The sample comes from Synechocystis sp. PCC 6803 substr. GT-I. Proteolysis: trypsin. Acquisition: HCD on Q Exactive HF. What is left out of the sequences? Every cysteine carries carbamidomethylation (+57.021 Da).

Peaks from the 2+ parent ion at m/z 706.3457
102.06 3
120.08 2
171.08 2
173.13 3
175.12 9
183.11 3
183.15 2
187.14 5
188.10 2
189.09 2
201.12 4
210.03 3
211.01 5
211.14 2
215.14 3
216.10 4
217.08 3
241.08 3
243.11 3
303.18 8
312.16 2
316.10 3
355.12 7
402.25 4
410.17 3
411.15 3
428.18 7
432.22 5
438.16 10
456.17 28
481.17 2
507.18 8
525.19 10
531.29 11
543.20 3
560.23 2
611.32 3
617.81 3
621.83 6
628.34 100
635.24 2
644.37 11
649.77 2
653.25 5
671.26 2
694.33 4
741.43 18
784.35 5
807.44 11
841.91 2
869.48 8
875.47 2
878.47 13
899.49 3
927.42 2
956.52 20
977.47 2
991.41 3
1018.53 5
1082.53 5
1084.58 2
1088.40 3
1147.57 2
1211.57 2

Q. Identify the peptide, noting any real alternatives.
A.
1. [Gln->pyro-Glu]-QENTSQIPVEQR, 99%

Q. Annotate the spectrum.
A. 102.06 is imm. E, 171.08 is internal-TS-H2O, 175.12 is y1, 183.15 is internal-IP-CO, 188.10 is internal-NT-CO, 189.09 is internal-TS, 211.14 is internal-IP, 216.10 is internal-NT, 241.08 is b2, 303.18 is y2, 355.12 is b3, 428.18 is a4, 432.22 is y3, 438.16 is b4-H2O, 456.17 is b4, 525.19 is b5-H2O, 531.29 is y4, 543.20 is b5, 611.32 is y5-NH3, 628.34 is y5, 653.25 is b6-H2O, 671.26 is b6, 741.43 is y6, 784.35 is b7, 869.48 is y7, 956.52 is y8